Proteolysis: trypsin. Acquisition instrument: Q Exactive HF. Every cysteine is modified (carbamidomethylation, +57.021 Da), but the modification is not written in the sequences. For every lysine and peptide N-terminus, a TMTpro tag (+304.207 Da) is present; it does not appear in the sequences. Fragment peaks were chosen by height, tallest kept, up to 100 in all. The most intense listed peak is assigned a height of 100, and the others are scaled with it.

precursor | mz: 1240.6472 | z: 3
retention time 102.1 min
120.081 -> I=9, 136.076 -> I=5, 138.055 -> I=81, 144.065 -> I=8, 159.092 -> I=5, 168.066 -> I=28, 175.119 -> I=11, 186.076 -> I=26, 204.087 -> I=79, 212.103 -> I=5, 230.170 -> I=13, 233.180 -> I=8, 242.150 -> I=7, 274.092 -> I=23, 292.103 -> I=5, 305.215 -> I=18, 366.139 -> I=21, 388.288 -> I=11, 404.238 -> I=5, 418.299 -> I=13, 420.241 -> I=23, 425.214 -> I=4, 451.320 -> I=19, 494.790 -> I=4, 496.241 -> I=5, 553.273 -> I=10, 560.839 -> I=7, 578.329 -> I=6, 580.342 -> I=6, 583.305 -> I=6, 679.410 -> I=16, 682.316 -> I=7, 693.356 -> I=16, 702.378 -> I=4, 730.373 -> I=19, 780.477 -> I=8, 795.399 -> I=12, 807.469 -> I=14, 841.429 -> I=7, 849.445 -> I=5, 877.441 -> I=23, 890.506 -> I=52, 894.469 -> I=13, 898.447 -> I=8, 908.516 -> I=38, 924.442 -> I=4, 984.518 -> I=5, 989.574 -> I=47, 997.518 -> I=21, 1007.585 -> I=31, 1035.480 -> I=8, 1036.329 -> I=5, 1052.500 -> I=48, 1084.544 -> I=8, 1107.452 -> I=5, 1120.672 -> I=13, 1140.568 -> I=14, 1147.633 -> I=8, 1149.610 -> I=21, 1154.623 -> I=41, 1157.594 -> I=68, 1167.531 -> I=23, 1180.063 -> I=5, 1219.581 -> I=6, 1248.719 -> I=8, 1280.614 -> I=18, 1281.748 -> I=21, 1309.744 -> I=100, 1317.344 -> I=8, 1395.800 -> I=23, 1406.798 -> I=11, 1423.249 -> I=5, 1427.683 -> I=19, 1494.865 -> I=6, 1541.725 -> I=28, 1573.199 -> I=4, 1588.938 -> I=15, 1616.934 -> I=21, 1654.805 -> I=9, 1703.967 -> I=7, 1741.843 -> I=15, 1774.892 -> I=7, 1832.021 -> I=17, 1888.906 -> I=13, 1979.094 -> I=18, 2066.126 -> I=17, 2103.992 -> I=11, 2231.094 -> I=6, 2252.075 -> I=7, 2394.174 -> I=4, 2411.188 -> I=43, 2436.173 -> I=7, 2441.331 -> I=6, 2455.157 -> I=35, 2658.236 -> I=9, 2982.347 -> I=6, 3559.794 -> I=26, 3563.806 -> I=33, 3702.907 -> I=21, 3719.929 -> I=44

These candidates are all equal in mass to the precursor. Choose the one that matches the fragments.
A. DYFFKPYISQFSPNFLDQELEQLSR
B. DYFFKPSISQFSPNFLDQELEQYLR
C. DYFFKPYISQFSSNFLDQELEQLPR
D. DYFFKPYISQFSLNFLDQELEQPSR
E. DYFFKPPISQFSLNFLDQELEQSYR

The answer is E. b and y ions that find a matching peak: 9 for A, 9 for B, 9 for C, 9 for D and 27 for E.

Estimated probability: 0.99
Peak labels: immonium F (120.081); immonium Y (136.076); y1 (175.119); intact tag (305.215); b1 (420.241); y3 (425.214); y4 (553.273); b2 (583.305); y5 (682.316); a3 (702.378); b3 (730.373); y6 (795.399); a4 (849.445); b4 (877.441); YFFK internal (890.506); y7 (924.442); y22+++ (997.518); y8-NH3 (1035.480); y8 (1052.500); y9 (1167.531); y10 (1280.614); a5 (1281.748); b5 (1309.744); b6 (1406.798); y11 (1427.683); y12 (1541.725); a8 (1588.938); b8 (1616.934); y13 (1654.805); b9 (1703.967); y14 (1741.843); b10 (1832.021); y15 (1888.906); b11 (1979.094); b12 (2066.126); y17 (2103.992); y20-NH3 (2394.174); y20 (2411.188); prec (3719.929)